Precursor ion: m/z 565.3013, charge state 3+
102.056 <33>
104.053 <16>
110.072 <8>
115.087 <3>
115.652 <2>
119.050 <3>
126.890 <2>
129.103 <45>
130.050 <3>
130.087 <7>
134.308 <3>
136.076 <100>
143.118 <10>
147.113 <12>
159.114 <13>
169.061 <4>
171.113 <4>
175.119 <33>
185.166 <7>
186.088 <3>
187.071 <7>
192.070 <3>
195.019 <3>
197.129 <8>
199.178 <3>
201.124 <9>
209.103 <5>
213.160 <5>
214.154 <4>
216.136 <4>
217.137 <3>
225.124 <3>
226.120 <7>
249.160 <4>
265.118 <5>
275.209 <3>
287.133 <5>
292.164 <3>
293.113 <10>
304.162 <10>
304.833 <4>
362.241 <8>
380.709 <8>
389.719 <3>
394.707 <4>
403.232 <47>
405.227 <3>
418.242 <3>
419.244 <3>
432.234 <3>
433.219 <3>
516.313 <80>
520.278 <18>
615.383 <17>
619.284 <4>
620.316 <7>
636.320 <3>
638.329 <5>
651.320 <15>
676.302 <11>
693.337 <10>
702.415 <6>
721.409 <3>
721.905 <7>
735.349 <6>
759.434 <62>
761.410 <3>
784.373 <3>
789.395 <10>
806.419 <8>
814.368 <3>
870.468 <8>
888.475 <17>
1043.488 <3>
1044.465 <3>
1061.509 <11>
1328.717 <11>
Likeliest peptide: QIAHN[+0.9840]AGLEGSVIVER [fairly confident, 95%]
PTMs: deamidation on N5 | Elemental formula: C72H120N22O25 | Monoisotopic mass: 1692.8795 Da | Mass error: +1.5 ppm | Matched intensity: 52% | Order not fixed by the main ion series: Q1-A6
Peak annotations:
102.056,immonium E
110.072,immonium H
143.118,internal GL-CO
171.113,internal GL
175.119,y1
185.166,internal VI-CO
187.071,internal N[+0.9840]A
209.103,internal AH
213.160,internal VI
214.154,a2
225.124,b2-NH3
287.133,y2-NH3
304.162,y2
394.707,b8-H2O++
403.232,y3
432.234,b4-H2O
433.219,b4-NH3
516.313,y4
615.383,y5
619.284,b6-NH3
636.320,b6
676.302,b7-NH3
693.337,b7
702.415,y6
759.434,y7
789.395,b8-NH3
806.419,b8
870.468,y8-H2O
888.475,y8
1061.509,b11-H2O

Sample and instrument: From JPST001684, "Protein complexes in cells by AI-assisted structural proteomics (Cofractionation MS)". The biological material was derived from Bacillus subtilis subsp. subtilis str. 168. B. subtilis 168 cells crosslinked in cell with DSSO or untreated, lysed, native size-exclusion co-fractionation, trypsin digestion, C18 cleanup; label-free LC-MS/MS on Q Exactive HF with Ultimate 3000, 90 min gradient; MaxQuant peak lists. Recorded for this sample: strain: 168. The enzyme used for digestion was trypsin.